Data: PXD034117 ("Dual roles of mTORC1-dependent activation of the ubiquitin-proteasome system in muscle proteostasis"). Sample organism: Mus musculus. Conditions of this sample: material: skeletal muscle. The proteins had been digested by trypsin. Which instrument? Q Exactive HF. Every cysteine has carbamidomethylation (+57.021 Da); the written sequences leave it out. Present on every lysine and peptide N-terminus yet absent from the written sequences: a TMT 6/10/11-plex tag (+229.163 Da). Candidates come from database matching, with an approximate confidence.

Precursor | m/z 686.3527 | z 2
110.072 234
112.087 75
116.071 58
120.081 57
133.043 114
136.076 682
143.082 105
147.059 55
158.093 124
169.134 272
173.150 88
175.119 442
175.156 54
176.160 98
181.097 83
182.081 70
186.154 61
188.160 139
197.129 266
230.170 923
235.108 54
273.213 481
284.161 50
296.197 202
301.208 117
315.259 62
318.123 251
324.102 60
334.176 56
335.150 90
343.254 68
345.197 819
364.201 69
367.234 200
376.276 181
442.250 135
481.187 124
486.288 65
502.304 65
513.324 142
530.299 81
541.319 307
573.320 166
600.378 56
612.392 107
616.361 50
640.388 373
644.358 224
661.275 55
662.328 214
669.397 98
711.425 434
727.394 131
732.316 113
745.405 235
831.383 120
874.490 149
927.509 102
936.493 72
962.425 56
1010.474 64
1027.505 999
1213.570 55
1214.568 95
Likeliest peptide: DPVVAYYCR, probability 0.99
Modified residues: only the fixed ones; Theoretical neutral mass: 1370.6856 Da; Error: +3.9 ppm; Matched intensity: 67%; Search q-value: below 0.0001; Source protein: Vacuolar protein sorting-associated protein VTA1 homolog (Vta1, Q9CR26); Species: Mus musculus; Neutral mass: 1370.691 Da; Order not shown by the fragments: none
Annotated peaks: 112.087 immonium R-NH3; 133.043 immonium C(cam); 136.076 immonium Y; 158.093 y1-NH3; 169.134 internal-PV-CO; 175.119 y1; 197.129 internal-PV; 230.170 cleaved tag; 235.108 internal-AY; 296.197 internal-PVV; 318.123 y2-NH3; 324.102 internal-YC; 334.176 internal-VAY; 335.150 y2; 345.197 b1; 367.234 internal-PVVA; 442.250 b2; 481.187 y3-NH3; 513.324 a3; 530.299 internal-PVVAY; 541.319 b3; 612.392 a4; 640.388 b4; 661.275 y4; 711.425 b5; 732.316 y5; 831.383 y6; 874.490 b6; 1010.474 y8-NH3; 1027.505 y8